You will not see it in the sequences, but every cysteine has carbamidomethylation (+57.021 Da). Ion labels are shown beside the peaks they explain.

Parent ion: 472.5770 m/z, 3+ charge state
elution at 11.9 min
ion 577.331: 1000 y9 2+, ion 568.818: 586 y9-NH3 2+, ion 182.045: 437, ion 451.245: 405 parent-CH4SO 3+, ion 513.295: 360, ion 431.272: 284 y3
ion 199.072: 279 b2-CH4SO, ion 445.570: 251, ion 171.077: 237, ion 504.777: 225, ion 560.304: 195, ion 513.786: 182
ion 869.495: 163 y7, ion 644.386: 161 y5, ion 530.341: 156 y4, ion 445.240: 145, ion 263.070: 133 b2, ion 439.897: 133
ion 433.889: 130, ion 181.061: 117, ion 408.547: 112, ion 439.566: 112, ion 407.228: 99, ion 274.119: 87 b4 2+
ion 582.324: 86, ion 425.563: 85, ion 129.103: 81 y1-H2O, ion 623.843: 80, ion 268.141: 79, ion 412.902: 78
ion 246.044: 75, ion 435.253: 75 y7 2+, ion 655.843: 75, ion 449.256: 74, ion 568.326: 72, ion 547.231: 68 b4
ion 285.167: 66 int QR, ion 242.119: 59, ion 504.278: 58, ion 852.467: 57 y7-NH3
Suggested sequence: DM[+15.9949]QRPQNVQRK, 99%
Monoisotopic mass: 1414.7099 Da
Precursor error: -0.5 ppm
Share of listed intensity explained: 50%
Cleavages seen: 5 of 10
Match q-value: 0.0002
Taxon: Trichoplusia ni

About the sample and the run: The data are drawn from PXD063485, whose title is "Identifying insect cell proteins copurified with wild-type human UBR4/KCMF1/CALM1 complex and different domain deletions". The sample under study is from Trichoplusia ni. Sample conditions: strain: High Five cells; material: purified recombinant human UBR4/KCMF1/CALM1 complex with copurified insect proteins; extract: HisTrap affinity and size-exclusion purification. The protein sample was treated with Asp-N for digestion. The peptide ions were fragmented by HCD; the mass spectrometer was Orbitrap Exploris 480.